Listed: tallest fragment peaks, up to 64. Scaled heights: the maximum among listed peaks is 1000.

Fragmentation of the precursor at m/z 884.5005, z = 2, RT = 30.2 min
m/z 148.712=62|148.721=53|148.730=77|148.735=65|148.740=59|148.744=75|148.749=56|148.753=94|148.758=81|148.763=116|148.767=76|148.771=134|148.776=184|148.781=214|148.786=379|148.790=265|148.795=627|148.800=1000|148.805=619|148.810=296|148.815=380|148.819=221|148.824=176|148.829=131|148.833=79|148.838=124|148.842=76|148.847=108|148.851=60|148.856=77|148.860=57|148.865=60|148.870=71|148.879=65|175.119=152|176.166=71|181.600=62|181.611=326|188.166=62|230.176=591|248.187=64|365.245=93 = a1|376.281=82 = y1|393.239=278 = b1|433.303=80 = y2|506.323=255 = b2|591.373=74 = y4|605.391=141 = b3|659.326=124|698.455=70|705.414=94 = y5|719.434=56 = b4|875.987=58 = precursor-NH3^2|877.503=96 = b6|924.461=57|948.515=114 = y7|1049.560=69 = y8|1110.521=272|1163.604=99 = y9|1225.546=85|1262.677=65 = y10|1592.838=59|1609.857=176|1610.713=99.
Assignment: [TMT6plex]-YLVNTGWNGTGK[TMT6plex]
P(correct): 99%
Calculated monoisotopic mass: 1766.9721 Da
Precursor error: +8.1 ppm
Bonds covered: 10 of 11
Source protein: Phosphoenolpyruvate carboxykinase (ATP) (pckA, Q8X733)
Taxon: Escherichia coli
Neutral mass: 1766.986 Da
Order taken from the database: G9-T10

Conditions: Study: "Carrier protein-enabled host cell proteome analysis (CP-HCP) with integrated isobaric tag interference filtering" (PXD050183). Origin (species): Escherichia coli. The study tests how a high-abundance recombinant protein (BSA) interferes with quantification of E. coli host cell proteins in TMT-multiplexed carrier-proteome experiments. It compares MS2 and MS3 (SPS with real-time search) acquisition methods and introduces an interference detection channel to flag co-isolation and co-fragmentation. Recorded for this sample: strain: DH5-alpha; material: cell lysate digest; medium: LB broth. Protease for the digest: trypsin. How were the spectra acquired? On Orbitrap Fusion, using HCD.